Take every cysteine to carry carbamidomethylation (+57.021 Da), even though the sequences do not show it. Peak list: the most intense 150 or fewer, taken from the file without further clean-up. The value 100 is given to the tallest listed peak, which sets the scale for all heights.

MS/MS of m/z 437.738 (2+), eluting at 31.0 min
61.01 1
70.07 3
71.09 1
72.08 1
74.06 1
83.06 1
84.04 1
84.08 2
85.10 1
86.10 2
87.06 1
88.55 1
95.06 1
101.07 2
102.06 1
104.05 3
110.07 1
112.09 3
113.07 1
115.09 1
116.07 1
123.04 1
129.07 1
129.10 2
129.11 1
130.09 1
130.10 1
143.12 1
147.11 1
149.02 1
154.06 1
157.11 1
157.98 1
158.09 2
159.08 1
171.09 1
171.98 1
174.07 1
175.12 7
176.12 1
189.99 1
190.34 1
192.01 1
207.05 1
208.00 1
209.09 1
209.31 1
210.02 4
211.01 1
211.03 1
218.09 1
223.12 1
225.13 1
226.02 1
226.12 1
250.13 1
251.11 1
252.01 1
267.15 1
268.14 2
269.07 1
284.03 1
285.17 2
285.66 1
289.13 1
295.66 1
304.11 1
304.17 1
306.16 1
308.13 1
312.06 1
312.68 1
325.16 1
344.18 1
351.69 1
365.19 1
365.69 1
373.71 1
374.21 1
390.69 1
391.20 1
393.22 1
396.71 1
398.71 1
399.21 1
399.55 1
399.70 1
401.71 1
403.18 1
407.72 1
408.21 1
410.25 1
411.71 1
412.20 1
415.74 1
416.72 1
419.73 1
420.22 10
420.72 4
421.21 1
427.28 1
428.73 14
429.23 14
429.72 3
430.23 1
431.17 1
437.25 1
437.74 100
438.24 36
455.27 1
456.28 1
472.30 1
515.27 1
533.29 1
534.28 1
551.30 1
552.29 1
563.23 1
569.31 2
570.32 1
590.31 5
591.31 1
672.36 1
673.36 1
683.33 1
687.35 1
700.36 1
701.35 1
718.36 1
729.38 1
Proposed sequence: QRGINMR, very strong
Mods: none
Molecular formula: C34H63N15O10S
Calculated monoisotopic mass: 873.4603 Da
Matched intensity: 77%
Measured neutral mass: 873.461 Da
Order not fixed by the main ion series: none
Fragment assignments:
  84.04 imm. Q-NH3
  86.10 imm. L/I
  87.06 imm. N
  101.07 a1
  104.05 imm. M
  112.09 imm. R-NH3
  129.11 imm. R
  157.11 y1-H2O
  158.09 y1-NH3
  175.12 y1
  176.12 y1+i
  267.15 b2-H2O
  268.14 b2-NH3
  285.17 b2
  289.13 y2-NH3
  295.66 y5(2+)
  306.16 y2
  325.16 b3-NH3
  365.19 y6-NH3(2+)
  373.71 y6(2+)
  374.21 y6(2+)+i
  403.18 y3-NH3
  427.28 a4
  428.73 precursor-H2O(2+)
  429.23 precursor-NH3(2+)
  429.72 precursor-NH3(2+)+i
  430.23 precursor-NH3(2+)+2i
  437.74 precursor(2+)
  438.24 precursor(2+)+i
  455.27 b4
  456.28 b4+i
  533.29 y4
  551.30 b5-H2O
  552.29 b5-NH3
  569.31 b5
  570.32 b5+i
  590.31 y5
  591.31 y5+i
  672.36 a6
  673.36 a6+i
  683.33 b6-NH3
  700.36 b6
  701.35 b6+i
  729.38 y6-NH3

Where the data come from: The study covers Homo sapiens and Mus musculus. The digestion used trypsin. Note that the instrument was Q Exactive.